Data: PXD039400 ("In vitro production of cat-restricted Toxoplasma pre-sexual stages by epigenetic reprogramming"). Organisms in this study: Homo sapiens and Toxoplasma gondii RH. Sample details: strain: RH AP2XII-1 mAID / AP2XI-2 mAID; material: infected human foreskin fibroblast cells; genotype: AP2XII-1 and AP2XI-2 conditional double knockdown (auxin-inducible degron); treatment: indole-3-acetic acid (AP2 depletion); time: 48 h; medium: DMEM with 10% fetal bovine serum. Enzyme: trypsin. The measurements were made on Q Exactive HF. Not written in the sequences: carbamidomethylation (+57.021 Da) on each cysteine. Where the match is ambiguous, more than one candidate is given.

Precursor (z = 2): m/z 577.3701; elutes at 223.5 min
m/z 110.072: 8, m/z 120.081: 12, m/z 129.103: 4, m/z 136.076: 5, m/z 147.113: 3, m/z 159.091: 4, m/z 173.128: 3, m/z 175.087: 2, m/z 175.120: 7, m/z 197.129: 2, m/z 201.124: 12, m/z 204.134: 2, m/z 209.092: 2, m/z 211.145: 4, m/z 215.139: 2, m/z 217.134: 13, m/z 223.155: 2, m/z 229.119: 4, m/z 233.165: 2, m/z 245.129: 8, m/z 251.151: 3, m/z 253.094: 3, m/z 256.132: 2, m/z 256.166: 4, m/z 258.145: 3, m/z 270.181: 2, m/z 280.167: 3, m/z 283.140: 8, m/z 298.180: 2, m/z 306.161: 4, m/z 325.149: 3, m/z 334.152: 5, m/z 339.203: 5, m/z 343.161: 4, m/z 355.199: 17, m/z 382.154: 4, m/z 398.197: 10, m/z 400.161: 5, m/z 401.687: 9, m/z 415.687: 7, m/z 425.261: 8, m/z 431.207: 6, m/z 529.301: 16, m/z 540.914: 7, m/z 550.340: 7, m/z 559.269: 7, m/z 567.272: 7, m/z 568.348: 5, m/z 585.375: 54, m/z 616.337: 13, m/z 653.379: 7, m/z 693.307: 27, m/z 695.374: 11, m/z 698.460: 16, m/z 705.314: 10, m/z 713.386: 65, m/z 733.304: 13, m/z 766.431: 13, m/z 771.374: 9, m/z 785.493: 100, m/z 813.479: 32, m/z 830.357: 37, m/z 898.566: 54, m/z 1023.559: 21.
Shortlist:
1) VGVISIPSLLR (confidence 0.99)
Molecular formula: C53H96N14O14
Theoretical neutral mass: 1152.7230 Da
Matched intensity: 34%
Bond coverage: 5 of 10
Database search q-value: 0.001
Observed mass: 1152.726 Da
Stretches of unproven order: V1-V3, P7-L10
Peak labels: 129.103 [a2]; 175.120 [y1]; 256.166 [b3]; 270.181 [int. GVI]; 280.167 [int. SIP-H2O]; 298.180 [int. SIP]; 568.348 [y5-NH3]; 585.375 [y5]; 698.460 [y6]; 785.493 [y7]; 898.566 [y8]